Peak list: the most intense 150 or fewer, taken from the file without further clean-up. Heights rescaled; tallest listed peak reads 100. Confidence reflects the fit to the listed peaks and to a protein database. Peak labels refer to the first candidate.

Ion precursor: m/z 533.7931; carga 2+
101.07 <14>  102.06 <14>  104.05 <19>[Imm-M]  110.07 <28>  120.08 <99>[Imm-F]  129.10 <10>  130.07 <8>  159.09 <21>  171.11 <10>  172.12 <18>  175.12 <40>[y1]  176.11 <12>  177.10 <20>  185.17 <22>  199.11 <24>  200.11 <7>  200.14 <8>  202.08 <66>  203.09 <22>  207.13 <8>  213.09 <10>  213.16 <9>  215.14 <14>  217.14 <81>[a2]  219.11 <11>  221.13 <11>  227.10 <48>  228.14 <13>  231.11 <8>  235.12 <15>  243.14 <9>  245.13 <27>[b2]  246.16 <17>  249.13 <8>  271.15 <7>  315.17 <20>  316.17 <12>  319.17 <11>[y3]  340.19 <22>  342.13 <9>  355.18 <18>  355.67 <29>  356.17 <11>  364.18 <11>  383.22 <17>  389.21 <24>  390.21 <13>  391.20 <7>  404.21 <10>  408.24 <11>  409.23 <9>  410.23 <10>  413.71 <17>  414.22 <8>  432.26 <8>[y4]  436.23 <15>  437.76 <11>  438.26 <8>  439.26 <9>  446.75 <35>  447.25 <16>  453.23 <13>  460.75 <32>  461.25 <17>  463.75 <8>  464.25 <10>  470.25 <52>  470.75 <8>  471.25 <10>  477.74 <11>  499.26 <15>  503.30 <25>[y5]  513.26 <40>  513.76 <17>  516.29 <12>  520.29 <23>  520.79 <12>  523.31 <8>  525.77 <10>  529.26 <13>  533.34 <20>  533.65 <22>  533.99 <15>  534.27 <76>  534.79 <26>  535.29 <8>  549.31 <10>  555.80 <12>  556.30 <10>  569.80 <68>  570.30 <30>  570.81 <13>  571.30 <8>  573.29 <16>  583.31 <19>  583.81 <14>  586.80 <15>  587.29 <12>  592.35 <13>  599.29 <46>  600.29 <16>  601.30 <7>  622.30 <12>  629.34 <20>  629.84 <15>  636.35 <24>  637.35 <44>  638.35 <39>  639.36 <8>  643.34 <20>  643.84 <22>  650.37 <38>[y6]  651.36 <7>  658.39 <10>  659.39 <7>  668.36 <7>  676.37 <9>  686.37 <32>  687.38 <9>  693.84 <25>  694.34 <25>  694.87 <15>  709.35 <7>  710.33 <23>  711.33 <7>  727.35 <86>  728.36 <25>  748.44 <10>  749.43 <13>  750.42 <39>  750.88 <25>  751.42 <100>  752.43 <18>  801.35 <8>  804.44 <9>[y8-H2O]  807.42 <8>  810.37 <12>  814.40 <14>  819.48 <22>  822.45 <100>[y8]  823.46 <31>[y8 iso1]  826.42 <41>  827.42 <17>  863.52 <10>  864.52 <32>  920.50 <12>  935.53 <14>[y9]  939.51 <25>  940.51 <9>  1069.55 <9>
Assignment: MLATFALGSR
How sure: almost certain
Error: +7.1 ppm
Bond coverage: 7 of 9
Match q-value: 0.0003
Protein: 4-hydroxybutyrate coenzyme A transferase (DEACI_1118, A0A8S0Y2A6)
Protein positions: 266-275
Species: Acididesulfobacillus acetoxydans
Precursor neutral mass: 1065.572 Da
Order not shown by the fragments: A3-T4, G8-S9
Likely interfering peptide: IGAGHLHPHFAFVDPELVQESHAR/5 at m/z 533.68, with b2 (171.11), y2 (246.16), y3 (383.22), b5 (436.23), y4 (470.25), y5 (599.29), b7 (686.37), y6 (727.35), y7 (826.42), y8 (939.51)

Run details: Sample organism: Acididesulfobacillus acetoxydans. Protease for the digest: trypsin. The fragmentation method was HCD, and the measurements were made on Orbitrap Exploris 480.